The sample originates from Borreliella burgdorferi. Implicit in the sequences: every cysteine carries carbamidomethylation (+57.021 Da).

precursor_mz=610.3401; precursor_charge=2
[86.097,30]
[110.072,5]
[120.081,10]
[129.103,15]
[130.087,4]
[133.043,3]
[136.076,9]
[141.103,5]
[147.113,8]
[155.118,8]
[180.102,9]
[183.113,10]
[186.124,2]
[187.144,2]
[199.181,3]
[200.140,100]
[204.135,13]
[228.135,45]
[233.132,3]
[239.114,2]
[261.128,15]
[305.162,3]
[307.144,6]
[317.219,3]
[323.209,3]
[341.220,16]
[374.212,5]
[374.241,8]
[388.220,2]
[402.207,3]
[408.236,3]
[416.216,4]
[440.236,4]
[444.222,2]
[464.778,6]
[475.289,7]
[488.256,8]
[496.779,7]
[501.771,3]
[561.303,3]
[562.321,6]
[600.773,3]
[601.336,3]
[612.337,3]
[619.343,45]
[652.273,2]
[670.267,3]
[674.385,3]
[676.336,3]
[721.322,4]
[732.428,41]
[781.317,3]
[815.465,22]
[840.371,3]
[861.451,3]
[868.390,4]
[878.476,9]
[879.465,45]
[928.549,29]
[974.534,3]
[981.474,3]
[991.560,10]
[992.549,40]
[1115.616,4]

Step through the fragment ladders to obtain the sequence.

Taking the precursor at m/z 610.3401 with its charge of 2+, we get a neutral mass of 1218.666 Da.

y-ion series, C-terminus onward, starting at 19.018 (water plus a proton):
y1 147.113: +128.095 = K
y2 204.135: +57.022 = G
y3 317.219: +113.084 = L/I
y4 374.241: +57.022 = G
y5 475.289: +101.048 = T
y6 562.321: +87.032 = S
y7 619.343: +57.022 = G
y8 732.428: +113.085 = L/I
y9 879.465: +147.037 = M(+15.99)
y10 992.549: +113.084 = L/I
The gap from the last y ion to the whole peptide (MH+) is 227.12, which corresponds to a gap that could be A + R, or L/I + N, or Q + V

Beginning at a proton (1.007), read the b ions from the N-terminus:
b2 228.135: +227.128 = a gap that could be A + R, or L/I + N, or Q + V
b3 341.220: +113.085 = L/I
b4 488.256: +147.036 = M(+15.99)
b5 601.336: +113.080 = L/I

Sequence with mass gaps: [227.128]LM[+15.9949]LGSTGLGK. L is written for L/I.

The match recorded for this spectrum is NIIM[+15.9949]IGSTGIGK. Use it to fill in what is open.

The gap of 227.128 is NI, calculated 227.127.
The peptide's calculated mass is 1218.664 Da.

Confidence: firm
What each peak is: 147.113 y1, 204.135 y2, 317.219 y3, 374.241 y4, 475.289 y5, 562.321 y6, 619.343 y7, 732.428 y8, 879.465 y9, 440.236 y9^2, 992.549 y10, 496.779 y10^2, 228.135 b2, 341.220 b3, 488.256 b4, 601.336 b5, 129.103 y1-H2O, 130.087 y1-NH3, 186.124 y2-H2O, 815.465 y9-CH4SO, 861.451 y9-H2O, 408.236 y9-CH4SO^2, 928.549 y10-CH4SO, 974.534 y10-H2O, 464.778 y10-CH4SO^2, 323.209 b3-H2O, 200.140 a2, 233.132 int(IM[+15.9949]-CO), 261.128 int(IM[+15.9949]), 374.212 int(IIM[+15.9949]), 86.097 imm(L/I)